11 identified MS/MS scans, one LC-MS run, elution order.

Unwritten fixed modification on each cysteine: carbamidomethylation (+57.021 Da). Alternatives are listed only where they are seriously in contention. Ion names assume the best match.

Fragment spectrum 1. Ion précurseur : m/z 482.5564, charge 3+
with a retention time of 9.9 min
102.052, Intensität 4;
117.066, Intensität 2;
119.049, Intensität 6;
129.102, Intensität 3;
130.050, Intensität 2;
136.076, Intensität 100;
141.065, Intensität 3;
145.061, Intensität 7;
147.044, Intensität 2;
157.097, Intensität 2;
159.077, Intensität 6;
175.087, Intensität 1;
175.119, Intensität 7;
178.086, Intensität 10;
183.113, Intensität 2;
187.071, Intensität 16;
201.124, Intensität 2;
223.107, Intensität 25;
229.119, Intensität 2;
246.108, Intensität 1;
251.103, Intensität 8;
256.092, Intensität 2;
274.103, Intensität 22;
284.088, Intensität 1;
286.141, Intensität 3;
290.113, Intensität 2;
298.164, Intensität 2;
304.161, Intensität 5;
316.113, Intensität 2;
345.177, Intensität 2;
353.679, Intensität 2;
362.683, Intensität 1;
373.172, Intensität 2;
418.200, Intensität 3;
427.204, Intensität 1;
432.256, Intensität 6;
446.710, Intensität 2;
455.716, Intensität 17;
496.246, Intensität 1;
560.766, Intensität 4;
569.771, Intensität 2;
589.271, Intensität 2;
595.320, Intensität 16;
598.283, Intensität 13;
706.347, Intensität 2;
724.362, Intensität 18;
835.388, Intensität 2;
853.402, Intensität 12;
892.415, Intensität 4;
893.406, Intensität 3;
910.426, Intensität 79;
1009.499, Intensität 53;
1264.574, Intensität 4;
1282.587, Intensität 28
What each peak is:
y1+: 175.12
y2+: 304.16
y3+: 432.26
y4+: 595.32
y4++: 298.16
y5+: 724.36
y5++: 362.68
y6+: 853.40
y6++: 427.20
y7+: 910.43
y7++: 455.72
y8+: 1009.50
y9++: 569.77
y10++: 598.28
y11+: 1282.59
b2+: 251.10
y5-H2O+: 706.35
y5-H2O++: 353.68
y6-H2O+: 835.39
y6-H2O++: 418.20
y7-H2O+: 892.42
y7-NH3+: 893.41
y7-H2O++: 446.71
y8-H2O++: 496.25
y9-H2O++: 560.77
y10-H2O++: 589.27
y11-H2O+: 1264.57
b3-H2O+: 290.11
a2+: 223.11
internal SG-CO: 117.07
internal VG-CO: 129.10
internal SG: 145.06
internal VG: 157.10
internal GE-CO: 159.08
internal GE: 187.07
internal EV-CO: 201.12
internal EV: 229.12
internal SGE-H2O: 256.09
internal SGE: 274.10
internal GEV: 286.14
internal GEE: 316.11
internal SGEV: 373.17
imm. Y: 136.08
Candidate peptides:
1. YSGEVGEEYKER - 0.99

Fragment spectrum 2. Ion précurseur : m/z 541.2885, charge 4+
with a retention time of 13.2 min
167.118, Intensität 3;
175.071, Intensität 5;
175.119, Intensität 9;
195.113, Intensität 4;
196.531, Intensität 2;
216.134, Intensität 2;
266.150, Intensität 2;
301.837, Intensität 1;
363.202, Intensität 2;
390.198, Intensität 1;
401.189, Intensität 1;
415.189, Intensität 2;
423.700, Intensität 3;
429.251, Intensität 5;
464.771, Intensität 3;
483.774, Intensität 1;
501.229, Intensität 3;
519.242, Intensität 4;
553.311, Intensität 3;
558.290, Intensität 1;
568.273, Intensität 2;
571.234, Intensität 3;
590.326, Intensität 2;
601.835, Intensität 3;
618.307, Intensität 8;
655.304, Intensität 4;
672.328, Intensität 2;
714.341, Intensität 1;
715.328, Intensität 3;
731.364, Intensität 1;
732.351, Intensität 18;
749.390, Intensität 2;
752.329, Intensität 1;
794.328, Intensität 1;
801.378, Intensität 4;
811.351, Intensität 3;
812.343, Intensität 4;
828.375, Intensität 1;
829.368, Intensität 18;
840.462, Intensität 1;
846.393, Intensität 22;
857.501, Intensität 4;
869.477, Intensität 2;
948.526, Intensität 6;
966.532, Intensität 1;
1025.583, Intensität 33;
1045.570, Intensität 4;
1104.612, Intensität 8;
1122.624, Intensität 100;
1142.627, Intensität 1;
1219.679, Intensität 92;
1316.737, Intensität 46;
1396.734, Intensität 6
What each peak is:
y1+: 175.12
y8+: 857.50
y8++: 429.25
y9++: 464.77
y10+: 1025.58
y11+: 1122.62
y12+: 1219.68
y13+: 1316.74
b2+: 175.07
b4+: 390.20
b5+: 519.24
b6+: 618.31
b7+: 732.35
b8+: 846.39
b8++: 423.70
y8-NH3+: 840.46
y11-NH3++: 553.31
y12-NH3++: 601.84
b5-H2O+: 501.23
b7-H2O+: 714.34
b7-NH3+: 715.33
b8-H2O+: 828.38
b8-NH3+: 829.37
b8-NH3++: 415.19
internal PP-CO: 167.12
internal PP: 195.11
internal SK: 216.13
internal PPA: 266.15
internal PPPA: 363.20
Candidate peptides:
1. SSSKEVNNPPPPAPVATGTRR - 0.99

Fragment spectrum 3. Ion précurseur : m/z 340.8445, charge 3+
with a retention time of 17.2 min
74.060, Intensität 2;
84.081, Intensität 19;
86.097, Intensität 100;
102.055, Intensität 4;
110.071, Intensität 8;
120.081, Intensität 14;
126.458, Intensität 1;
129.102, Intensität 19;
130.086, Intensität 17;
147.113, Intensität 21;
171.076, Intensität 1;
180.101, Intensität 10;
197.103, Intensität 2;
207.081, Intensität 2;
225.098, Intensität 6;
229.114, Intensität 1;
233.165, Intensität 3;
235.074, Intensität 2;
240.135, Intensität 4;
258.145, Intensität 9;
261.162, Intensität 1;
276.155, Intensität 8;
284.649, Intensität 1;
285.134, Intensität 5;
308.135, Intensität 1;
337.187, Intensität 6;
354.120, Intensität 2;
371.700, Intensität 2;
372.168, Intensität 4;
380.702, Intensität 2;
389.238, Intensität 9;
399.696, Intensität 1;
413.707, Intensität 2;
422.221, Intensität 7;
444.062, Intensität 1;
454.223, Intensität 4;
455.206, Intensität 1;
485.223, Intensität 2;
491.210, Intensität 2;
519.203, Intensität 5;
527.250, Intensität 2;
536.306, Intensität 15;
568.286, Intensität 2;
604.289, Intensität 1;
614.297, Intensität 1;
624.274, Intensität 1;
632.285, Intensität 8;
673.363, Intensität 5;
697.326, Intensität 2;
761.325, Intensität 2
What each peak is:
y1+: 147.11
y1++: 74.06
y2+: 276.16
y3+: 389.24
y4+: 536.31
y5+: 673.36
y5++: 337.19
y6++: 380.70
y7++: 454.22
b4+: 485.22
b5+: 632.29
y1-H2O+: 129.10
y1-NH3+: 130.09
y2-H2O+: 258.15
y6-H2O++: 371.70
y7-CH4SO++: 422.22
b5-CH4SO+: 568.29
a5+: 604.29
internal SH-CO: 197.10
internal M[+15.9949]S-CO: 207.08
internal SH: 225.10
internal FL-CO: 233.17
internal M[+15.9949]S: 235.07
internal FL: 261.16
internal HF: 285.13
internal SHF: 372.17
internal M[+15.9949]SHF: 519.20
imm. K-NH3: 84.08
imm. L/I: 86.10
imm. E: 102.06
imm. H: 110.07
imm. F: 120.08
Candidate peptides:
1. IM[+15.9949]SHFLEK - 0.99

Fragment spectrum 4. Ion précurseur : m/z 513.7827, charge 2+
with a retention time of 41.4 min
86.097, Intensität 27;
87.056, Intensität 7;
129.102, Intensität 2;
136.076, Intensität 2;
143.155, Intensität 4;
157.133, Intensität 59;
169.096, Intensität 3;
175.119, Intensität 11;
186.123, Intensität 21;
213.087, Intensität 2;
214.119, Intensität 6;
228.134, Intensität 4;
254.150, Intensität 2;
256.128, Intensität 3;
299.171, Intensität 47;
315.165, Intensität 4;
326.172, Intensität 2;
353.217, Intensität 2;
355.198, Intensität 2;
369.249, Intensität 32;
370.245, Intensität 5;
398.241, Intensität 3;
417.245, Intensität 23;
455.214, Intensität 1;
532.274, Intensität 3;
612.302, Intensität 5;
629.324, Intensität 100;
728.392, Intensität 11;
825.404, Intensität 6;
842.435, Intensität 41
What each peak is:
y1+: 175.12
y3+: 417.25
y4+: 532.27
y5+: 629.32
y5++: 315.17
y6+: 728.39
y7+: 842.44
b3+: 299.17
b4+: 398.24
y5-NH3+: 612.30
y7-NH3+: 825.40
a2+: 157.13
a4+: 370.25
internal NV-CO: 186.12
internal PD: 213.09
internal NV: 214.12
internal IN: 228.13
internal PDL: 326.17
internal PDLE: 455.21
imm. L/I: 86.10
imm. N: 87.06
Candidate peptides:
1. AINVPDLER - 0.99

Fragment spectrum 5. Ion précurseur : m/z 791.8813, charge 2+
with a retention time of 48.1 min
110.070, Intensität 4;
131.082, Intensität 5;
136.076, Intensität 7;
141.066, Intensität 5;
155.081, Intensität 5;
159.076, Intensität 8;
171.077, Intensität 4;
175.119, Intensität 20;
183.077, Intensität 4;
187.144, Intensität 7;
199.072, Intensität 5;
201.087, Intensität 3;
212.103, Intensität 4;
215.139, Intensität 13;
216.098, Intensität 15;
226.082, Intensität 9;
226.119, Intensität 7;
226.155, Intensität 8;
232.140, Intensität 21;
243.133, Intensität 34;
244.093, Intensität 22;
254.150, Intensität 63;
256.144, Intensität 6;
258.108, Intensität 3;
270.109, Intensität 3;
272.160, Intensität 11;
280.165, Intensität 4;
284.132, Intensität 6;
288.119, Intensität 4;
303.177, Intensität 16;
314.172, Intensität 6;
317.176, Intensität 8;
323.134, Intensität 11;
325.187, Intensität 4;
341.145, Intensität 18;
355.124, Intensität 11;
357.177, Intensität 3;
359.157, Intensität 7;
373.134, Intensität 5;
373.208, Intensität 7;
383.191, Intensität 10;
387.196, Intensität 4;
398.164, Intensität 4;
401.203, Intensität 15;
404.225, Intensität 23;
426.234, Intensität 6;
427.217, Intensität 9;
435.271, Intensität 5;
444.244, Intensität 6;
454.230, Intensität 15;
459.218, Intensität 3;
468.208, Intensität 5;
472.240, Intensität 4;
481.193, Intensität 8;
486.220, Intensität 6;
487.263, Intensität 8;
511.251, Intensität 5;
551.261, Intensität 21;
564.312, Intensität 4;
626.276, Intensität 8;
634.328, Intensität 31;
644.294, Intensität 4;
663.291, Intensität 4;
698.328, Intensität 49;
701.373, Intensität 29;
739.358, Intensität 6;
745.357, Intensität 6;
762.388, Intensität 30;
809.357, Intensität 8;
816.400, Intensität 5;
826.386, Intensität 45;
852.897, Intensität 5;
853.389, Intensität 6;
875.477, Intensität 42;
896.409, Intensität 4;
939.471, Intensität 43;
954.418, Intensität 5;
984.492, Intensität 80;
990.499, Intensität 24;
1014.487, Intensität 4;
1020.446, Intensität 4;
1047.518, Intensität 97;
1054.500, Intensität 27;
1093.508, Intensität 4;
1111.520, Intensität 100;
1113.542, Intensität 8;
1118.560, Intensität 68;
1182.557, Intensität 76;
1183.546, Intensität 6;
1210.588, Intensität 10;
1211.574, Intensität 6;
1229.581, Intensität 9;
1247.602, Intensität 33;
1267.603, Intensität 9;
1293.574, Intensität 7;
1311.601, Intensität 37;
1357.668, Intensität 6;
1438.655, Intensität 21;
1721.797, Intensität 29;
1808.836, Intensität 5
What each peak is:
y1+: 175.12
y2+: 232.14
y3+: 303.18
y4+: 404.23
y5+: 551.26
y6+: 698.33
y7+: 826.39
y8+: 939.47
y9+: 1054.50
y10+: 1111.52
y11+: 1182.56
y12+: 1311.60
b2+: 159.08
b3+: 272.16
b4+: 401.20
b5+: 472.24
b7+: 644.29
y4-NH3+: 387.20
y5-CH4SO+: 487.26
y6-CH4SO+: 634.33
y7-CH4SO+: 762.39
y7-NH3+: 809.36
y8-CH4SO+: 875.48
y9-CH4SO+: 990.50
y10-CH4SO+: 1047.52
y10-H2O+: 1093.51
y11-CH4SO+: 1118.56
y12-CH4SO+: 1247.60
b2-H2O+: 141.07
b3-H2O+: 254.15
b4-H2O+: 383.19
b5-H2O+: 454.23
b6-H2O+: 511.25
b7-H2O+: 626.28
b8-H2O+: 739.36
b10-H2O+: 1014.49
a2+: 131.08
a4+: 373.21
a5+: 444.24
internal EA-H2O: 183.08
internal TI-CO: 187.14
internal EA: 201.09
internal TI: 215.14
internal IE: 243.13
internal AGD: 244.09
internal EAG: 258.11
internal IEA: 314.17
internal DLQ: 357.18
internal EAGD: 373.13
Candidate peptides:
1. GTIEAGDLQFM[+15.9949]TAGR - 0.99

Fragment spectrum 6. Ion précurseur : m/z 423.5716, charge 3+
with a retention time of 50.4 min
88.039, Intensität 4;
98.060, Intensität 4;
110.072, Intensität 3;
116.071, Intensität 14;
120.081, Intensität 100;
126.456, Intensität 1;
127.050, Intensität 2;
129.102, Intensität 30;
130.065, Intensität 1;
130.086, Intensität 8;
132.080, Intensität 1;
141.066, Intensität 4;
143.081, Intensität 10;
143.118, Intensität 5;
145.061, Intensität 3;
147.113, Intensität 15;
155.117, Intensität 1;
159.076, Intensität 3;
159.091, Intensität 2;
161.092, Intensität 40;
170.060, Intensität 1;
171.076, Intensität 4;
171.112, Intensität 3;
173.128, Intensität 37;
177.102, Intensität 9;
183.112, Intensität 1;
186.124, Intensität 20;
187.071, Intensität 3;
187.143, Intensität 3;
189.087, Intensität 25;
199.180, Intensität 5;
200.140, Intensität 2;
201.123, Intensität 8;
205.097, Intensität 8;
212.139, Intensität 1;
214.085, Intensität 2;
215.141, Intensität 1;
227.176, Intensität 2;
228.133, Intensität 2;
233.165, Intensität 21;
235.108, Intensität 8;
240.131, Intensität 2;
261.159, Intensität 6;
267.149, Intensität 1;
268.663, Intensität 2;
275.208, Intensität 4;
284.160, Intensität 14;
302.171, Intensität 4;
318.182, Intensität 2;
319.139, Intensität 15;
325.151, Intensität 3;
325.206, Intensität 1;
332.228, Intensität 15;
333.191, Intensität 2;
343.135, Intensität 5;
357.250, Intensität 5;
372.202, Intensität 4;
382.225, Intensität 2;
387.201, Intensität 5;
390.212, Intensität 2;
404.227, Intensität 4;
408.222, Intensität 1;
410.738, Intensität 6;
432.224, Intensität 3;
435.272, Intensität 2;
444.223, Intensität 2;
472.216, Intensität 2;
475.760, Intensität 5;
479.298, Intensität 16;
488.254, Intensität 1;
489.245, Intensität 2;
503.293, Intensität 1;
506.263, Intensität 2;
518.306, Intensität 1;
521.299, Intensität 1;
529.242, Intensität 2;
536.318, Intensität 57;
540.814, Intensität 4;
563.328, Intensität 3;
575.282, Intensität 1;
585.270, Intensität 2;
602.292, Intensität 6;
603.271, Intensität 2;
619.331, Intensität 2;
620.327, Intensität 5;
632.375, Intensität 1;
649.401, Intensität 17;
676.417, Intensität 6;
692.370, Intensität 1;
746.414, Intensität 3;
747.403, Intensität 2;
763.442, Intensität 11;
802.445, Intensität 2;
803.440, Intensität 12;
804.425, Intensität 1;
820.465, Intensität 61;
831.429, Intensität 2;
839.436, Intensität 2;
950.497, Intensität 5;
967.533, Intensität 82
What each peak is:
y1+: 147.11
y2+: 275.21
y3+: 332.23
y4+: 479.30
y5+: 536.32
y5++: 268.66
y6+: 649.40
y6++: 325.21
y7+: 763.44
y7++: 382.23
y8+: 820.47
y8++: 410.74
y9+: 967.53
y10++: 540.81
b2+: 189.09
b3+: 302.17
b5+: 506.26
y1-H2O+: 129.10
y1-NH3+: 130.09
y6-NH3+: 632.38
y7-NH3+: 746.41
y8-NH3+: 803.44
y9-NH3+: 950.50
y9-NH3++: 475.76
b2-H2O+: 171.08
b3-H2O+: 284.16
b5-H2O+: 488.25
b6-H2O+: 602.29
b6-NH3+: 603.27
a2+: 161.09
internal LG-CO: 143.12
internal LG: 171.11
internal SI-CO: 173.13
internal FG-CO: 177.10
internal SI-H2O: 183.11
internal GK: 186.12
internal NL-CO: 200.14
internal SI: 201.12
internal FG: 205.10
internal NL: 228.13
internal IF-CO: 233.17
internal IF: 261.16
internal IFG: 318.18
internal FGN: 319.14
internal FGK: 333.19
internal GFGK: 390.21
internal IFGN: 432.22
imm. F: 120.08
Candidate peptides:
1. TSIFGNLGFGKK - 0.99

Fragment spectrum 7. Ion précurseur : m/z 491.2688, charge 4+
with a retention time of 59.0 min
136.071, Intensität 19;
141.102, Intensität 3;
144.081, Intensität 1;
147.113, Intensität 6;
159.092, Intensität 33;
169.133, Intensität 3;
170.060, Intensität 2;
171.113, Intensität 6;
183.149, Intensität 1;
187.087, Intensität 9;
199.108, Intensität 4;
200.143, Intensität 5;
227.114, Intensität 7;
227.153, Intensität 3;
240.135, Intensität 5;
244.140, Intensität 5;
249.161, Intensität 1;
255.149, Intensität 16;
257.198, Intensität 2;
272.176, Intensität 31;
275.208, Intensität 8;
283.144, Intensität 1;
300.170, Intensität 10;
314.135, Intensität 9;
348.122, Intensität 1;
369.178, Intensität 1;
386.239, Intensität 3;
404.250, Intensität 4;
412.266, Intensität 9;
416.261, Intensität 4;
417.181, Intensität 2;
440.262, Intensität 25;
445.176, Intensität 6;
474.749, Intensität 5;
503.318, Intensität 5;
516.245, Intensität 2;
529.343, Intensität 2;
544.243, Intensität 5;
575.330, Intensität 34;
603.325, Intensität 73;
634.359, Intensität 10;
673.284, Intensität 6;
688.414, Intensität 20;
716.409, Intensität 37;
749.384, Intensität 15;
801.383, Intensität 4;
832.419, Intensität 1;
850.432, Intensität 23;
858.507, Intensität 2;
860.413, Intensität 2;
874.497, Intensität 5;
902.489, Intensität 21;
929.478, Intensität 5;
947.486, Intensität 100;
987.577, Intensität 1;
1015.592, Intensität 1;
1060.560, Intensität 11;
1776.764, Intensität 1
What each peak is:
y1+: 147.11
y2+: 275.21
y3+: 404.25
y4+: 503.32
y5+: 634.36
y6+: 749.38
y7+: 850.43
y8+: 947.49
y9+: 1060.56
b2+: 244.14
b4+: 440.26
b5+: 603.33
b6+: 716.41
b7+: 902.49
y2-H2O+: 257.20
y3-H2O+: 386.24
y7-H2O+: 832.42
y8-H2O+: 929.48
b2-NH3+: 227.11
a4+: 412.27
a5+: 575.33
a6+: 688.41
a7+: 874.50
internal PT-CO: 171.11
internal PT: 199.11
internal IW-CO: 272.18
internal IW: 300.17
internal PTD: 314.14
internal TDM: 348.12
internal PTDM: 445.18
internal PTDMV: 544.24
internal PTDMVE: 673.28
imm. W: 159.09
Candidate peptides:
1. SRPVYIWLPTDMVEKK - 0.99

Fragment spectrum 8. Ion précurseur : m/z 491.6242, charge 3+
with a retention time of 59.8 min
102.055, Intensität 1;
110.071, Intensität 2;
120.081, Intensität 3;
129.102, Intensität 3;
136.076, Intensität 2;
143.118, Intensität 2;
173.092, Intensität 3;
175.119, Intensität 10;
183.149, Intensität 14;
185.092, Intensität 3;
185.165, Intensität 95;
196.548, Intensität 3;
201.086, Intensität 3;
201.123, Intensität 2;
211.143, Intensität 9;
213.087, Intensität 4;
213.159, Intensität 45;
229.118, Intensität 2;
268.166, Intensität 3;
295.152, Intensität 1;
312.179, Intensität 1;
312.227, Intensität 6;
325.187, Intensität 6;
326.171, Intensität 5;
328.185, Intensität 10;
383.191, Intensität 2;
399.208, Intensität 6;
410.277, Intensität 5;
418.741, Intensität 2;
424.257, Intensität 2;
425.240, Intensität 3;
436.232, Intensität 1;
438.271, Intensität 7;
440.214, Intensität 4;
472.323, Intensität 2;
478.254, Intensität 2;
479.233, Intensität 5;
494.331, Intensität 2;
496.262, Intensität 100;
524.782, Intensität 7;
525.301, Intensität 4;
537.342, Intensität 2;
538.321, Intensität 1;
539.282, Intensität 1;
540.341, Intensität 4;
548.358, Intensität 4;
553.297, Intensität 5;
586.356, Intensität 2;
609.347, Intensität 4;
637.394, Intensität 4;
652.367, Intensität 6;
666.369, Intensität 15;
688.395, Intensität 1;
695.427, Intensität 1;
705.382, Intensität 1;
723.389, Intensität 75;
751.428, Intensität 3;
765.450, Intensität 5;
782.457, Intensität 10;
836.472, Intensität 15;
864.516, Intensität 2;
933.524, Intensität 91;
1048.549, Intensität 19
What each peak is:
y1+: 175.12
y2+: 312.18
y3+: 399.21
y4+: 496.26
y5+: 609.35
y6+: 666.37
y7+: 723.39
y8+: 836.47
y8++: 418.74
y9+: 933.52
y10+: 1048.55
y10++: 524.78
b2+: 213.16
b3+: 312.23
b5+: 540.34
b6+: 637.39
b9+: 864.52
y2-NH3+: 295.15
y4-H2O+: 478.25
y4-NH3+: 479.23
y7-H2O+: 705.38
a2+: 185.17
internal PL-CO: 183.15
internal PS: 185.09
internal ID-CO: 201.12
internal PL: 211.14
internal DP: 213.09
internal ID: 229.12
internal PLG: 268.17
internal PLGG: 325.19
internal IDP: 326.17
internal VID: 328.19
internal DPLG: 383.19
internal VIDP: 425.24
internal PLGGI: 438.27
imm. H: 110.07
Candidate peptides:
1. VIVIDPLGGIPSHR - 0.99

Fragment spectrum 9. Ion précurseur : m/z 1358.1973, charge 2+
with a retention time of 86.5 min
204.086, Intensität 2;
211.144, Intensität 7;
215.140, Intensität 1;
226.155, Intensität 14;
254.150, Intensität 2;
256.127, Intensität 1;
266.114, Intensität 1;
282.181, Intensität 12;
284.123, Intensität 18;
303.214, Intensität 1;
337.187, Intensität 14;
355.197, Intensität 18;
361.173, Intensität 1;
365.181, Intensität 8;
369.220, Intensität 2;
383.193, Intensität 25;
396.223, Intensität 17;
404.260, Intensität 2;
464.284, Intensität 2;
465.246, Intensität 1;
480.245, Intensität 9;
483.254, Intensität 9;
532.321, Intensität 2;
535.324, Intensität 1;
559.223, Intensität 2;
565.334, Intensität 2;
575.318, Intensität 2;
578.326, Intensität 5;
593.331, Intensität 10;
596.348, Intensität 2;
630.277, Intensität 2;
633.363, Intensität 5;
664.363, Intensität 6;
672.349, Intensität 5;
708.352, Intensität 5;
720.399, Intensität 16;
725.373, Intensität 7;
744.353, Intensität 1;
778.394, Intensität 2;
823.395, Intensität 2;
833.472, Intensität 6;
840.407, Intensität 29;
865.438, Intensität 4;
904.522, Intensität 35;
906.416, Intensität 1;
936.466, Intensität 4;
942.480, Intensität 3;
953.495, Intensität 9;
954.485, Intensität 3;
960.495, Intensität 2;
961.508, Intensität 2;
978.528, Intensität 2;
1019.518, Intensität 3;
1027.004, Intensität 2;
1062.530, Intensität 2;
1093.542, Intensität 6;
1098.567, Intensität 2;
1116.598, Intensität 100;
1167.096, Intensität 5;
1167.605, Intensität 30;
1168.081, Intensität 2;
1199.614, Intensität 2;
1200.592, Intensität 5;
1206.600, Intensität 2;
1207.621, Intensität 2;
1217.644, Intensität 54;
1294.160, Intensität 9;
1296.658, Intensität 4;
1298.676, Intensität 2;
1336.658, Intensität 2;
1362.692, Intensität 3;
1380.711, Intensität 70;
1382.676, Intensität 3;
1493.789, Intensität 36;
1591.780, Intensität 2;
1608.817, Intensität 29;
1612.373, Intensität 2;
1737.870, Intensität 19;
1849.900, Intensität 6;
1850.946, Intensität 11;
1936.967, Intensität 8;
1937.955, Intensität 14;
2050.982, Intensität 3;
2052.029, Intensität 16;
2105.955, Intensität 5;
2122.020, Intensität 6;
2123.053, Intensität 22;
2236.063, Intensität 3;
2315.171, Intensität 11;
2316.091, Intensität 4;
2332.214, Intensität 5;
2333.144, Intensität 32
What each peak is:
y2+: 303.21
y3+: 404.26
y4+: 532.32
y5+: 633.36
y6+: 720.40
y7+: 833.47
y8+: 904.52
y10+: 1116.60
y11+: 1217.64
y12+: 1380.71
y13+: 1493.79
y14+: 1608.82
y15+: 1737.87
y16+: 1850.95
y17+: 1937.96
y18+: 2052.03
y19+: 2123.05
y21++: 1167.10
b3+: 284.12
b4+: 383.19
b5+: 480.25
b6+: 593.33
b7+: 664.36
b9+: 865.44
b10+: 978.53
y12-H2O+: 1362.69
y14-NH3+: 1591.78
y17-H2O++: 960.50
y21-H2O+: 2315.17
y22-H2O++: 1207.62
b3-H2O+: 266.11
b4-H2O+: 365.18
b6-H2O+: 575.32
b10-NH3+: 961.51
a3+: 256.13
a4+: 355.20
a6+: 565.33
internal PI: 211.14
internal GPV: 254.15
internal PIA: 282.18
internal PIAN: 396.22
internal PIANS: 483.25
Candidate peptides:
1. [+42.0106]-SGPVPIANSLEDIYTPDALSTQTKR - 0.99

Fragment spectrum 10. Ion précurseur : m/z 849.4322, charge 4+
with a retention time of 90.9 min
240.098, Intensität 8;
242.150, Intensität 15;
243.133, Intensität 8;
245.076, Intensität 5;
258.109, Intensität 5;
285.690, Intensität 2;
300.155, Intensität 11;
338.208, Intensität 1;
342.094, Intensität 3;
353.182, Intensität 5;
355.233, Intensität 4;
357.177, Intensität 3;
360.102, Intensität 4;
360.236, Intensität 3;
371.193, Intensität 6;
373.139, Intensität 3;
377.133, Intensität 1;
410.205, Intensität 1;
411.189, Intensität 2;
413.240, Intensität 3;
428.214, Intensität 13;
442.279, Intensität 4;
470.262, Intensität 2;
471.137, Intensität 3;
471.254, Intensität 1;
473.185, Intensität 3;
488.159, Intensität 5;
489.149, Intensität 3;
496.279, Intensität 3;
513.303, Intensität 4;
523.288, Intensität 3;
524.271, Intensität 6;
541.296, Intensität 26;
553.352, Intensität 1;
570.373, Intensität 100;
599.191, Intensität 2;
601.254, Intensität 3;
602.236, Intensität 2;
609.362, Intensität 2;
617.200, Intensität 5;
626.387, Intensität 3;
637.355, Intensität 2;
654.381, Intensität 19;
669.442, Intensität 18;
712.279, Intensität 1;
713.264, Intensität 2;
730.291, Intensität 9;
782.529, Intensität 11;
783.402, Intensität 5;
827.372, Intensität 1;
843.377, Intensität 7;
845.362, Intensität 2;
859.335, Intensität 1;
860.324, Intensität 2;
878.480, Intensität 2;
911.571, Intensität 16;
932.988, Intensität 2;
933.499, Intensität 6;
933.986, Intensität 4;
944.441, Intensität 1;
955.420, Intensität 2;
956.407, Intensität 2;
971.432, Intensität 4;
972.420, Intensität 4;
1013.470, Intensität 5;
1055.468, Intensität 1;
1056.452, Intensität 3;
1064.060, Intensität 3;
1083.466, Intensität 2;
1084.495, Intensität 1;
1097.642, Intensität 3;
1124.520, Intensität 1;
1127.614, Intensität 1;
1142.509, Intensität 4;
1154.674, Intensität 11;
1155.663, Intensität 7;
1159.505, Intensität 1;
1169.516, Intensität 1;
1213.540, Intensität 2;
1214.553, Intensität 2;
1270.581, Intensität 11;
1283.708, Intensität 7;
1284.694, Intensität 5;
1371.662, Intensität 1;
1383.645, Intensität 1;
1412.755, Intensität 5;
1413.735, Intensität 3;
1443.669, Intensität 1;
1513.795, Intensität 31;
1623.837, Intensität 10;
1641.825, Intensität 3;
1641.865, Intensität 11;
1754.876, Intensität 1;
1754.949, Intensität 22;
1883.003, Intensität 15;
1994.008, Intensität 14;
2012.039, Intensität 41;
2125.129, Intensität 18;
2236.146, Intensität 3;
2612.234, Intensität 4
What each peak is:
y3+: 360.24
y5+: 570.37
y5++: 285.69
y6+: 669.44
y7+: 782.53
y8+: 911.57
y9+: 1097.64
y10+: 1154.67
y11+: 1283.71
y12+: 1412.76
y13+: 1513.80
y14+: 1641.87
y15+: 1754.95
y16+: 1883.00
y17+: 2012.04
y18+: 2125.13
b3+: 300.16
b4+: 428.21
b5+: 541.30
b6+: 654.38
b9+: 1013.47
b10+: 1142.51
b11+: 1270.58
b12+: 1383.65
y5-NH3+: 553.35
y14-H2O+: 1623.84
y16-H2O++: 932.99
y16-NH3++: 933.50
y17-H2O+: 1994.01
y19-NH3+: 2236.15
b4-H2O+: 410.21
b4-NH3+: 411.19
b5-H2O+: 523.29
b5-NH3+: 524.27
b6-NH3+: 637.36
b10-H2O+: 1124.52
a5+: 513.30
a6+: 626.39
internal EQ-H2O: 240.10
internal IQ: 242.15
internal LE: 243.13
internal ED: 245.08
internal EQ: 258.11
internal EDD-H2O: 342.09
internal EQI-H2O: 353.18
internal IQL: 355.23
internal DIQ: 357.18
internal EDD: 360.10
internal EQI: 371.19
internal DIQL: 470.26
internal QLQT: 471.25
internal LEDD: 473.19
internal DDEQ: 488.16
internal EDDE: 489.15
Candidate peptides:
1. ADIQLLEDDEQIEQLQTEEGWELVPLRGK - 0.99

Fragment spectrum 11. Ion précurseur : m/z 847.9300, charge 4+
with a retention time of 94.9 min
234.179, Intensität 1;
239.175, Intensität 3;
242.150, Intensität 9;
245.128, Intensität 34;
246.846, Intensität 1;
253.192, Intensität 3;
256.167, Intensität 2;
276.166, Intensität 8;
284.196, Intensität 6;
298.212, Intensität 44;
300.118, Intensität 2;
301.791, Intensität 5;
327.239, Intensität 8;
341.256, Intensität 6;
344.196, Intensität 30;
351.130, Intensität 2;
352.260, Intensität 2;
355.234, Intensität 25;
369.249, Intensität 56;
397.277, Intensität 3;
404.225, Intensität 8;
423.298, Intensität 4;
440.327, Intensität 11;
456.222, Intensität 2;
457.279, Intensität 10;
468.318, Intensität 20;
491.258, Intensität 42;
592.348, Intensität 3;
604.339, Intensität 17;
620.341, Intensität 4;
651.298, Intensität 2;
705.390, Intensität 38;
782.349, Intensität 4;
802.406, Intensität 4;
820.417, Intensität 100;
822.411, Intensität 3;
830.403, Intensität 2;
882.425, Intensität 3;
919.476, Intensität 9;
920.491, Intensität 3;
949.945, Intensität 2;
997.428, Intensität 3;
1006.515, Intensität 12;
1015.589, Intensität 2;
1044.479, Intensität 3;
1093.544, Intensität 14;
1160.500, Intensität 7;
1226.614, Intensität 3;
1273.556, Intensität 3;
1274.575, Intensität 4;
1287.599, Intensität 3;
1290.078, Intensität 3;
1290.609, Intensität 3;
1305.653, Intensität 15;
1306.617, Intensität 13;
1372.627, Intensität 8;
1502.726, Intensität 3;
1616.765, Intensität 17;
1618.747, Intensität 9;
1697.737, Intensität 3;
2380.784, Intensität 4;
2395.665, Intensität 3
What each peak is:
y2+: 276.17
y3+: 404.23
y4+: 491.26
y5+: 604.34
y6+: 705.39
y7+: 820.42
y8+: 919.48
y9+: 1006.52
y10+: 1093.54
b3+: 298.21
b4+: 369.25
b5+: 468.32
y6-H2O++: 344.20
y7-H2O+: 802.41
b23-H2O++: 1226.61
a4+: 341.26
internal PF: 245.13
internal LAV: 284.20
internal PDS: 300.12
internal PFVL: 457.28
internal PFVLY: 620.34
Candidate peptides:
1. ALLAVPFVLYSQPHGVFEDPDSSVDTLSQTR - 0.90

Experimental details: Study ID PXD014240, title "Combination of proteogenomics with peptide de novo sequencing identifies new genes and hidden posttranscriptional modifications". Sample origin: Sordaria macrospora. Experimental condition: strain: R19027 (wild type); genotype: wild type; genome: PRJNA391581; material: mycelium; time: 7 days; medium: BMM liquid medium; method: trypsin digestion, pH 8. For digestion, trypsin was used.